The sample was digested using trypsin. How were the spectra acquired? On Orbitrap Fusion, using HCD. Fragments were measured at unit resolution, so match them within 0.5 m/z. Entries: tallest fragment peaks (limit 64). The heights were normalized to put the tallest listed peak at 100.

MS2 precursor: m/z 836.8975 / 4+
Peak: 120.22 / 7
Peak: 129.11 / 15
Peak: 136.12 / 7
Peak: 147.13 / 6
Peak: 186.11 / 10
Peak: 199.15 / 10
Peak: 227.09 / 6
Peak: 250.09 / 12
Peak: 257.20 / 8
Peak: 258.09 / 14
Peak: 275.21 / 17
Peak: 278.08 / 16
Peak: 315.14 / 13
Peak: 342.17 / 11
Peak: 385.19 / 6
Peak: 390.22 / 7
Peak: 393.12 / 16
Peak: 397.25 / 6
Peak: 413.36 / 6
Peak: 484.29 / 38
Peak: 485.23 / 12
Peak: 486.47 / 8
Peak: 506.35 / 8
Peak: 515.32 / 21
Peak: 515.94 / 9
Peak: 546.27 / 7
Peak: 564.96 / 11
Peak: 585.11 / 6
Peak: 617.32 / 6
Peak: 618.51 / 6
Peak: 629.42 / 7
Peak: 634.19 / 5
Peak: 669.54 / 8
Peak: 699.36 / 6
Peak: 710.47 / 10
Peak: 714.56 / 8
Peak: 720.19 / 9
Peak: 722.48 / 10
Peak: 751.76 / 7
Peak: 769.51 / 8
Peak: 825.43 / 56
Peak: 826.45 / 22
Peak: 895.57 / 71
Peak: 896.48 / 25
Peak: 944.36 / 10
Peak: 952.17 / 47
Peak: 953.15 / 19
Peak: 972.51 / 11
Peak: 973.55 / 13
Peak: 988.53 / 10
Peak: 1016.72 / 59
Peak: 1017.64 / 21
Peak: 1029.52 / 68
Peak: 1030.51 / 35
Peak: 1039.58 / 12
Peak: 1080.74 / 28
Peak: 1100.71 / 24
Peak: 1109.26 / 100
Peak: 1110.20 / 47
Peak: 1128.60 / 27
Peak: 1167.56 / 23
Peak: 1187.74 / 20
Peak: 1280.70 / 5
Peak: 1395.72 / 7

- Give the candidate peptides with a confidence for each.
  RVEVPEDFGVGQEITSYTAREPDTFMDQK, probability 99%

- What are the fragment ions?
  1109.26  y19++
895.57  y15++
1029.52  b9
1016.72  y17++
825.43  b7
952.17  y16++
484.29  b4
1030.51  b9 iso1
1080.74  y18++
1128.60  b10
1167.56  b11-H2O
826.45  b7 iso1
515.32  b9++
275.21  y2
129.11  a1 or y1-H2O
258.09  y2-NH3
485.23  b4 iso1
564.96  b10++
972.51  b8
710.47  b6
769.51  y6 or b14-H2O++
257.20  y2-H2O
669.54  y11++
136.12  Y immonium
390.22  y3
120.22  F immonium
385.19  b3
413.36  b7++
147.13  y1

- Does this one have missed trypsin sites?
  Yes: after R1 and R20 (2 in all).

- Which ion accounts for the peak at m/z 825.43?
  That's b7 at m/z 825.43, in other words the first 7 residues (RVEVPED), charge 1+.

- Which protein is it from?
  Cadherin-1 (Cdh1, P09803), residues 494 to 522.

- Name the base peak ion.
  Peak at m/z 1109.26, assigned y19++: the last 19 residues (GQEITSYTAREPDTFMDQK), charge 2+.